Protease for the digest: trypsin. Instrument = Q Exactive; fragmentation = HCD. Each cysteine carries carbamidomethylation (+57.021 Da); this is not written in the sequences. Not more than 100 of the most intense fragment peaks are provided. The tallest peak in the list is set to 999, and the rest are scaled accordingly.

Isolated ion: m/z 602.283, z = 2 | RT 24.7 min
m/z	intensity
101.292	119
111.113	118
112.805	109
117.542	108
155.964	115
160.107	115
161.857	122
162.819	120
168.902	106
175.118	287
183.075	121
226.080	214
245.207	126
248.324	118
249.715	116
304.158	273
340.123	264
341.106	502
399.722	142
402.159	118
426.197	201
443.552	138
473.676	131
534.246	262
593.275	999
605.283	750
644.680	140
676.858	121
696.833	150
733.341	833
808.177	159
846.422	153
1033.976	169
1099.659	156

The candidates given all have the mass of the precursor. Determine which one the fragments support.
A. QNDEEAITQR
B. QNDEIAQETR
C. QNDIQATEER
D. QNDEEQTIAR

Choice C, QNDIQATEER. Ion matches (b and y): 2 for A, 2 for B, 6 for C and 2 for D.

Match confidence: 0.99
Labelled peaks: 175.12 y1, 304.16 y2, 534.25 y4, 605.28 y5, 733.34 y6, 846.42 y7, 226.08 b2-NH3, 340.12 b3-H2O, 341.11 b3-NH3, 593.28 parent-H2O^2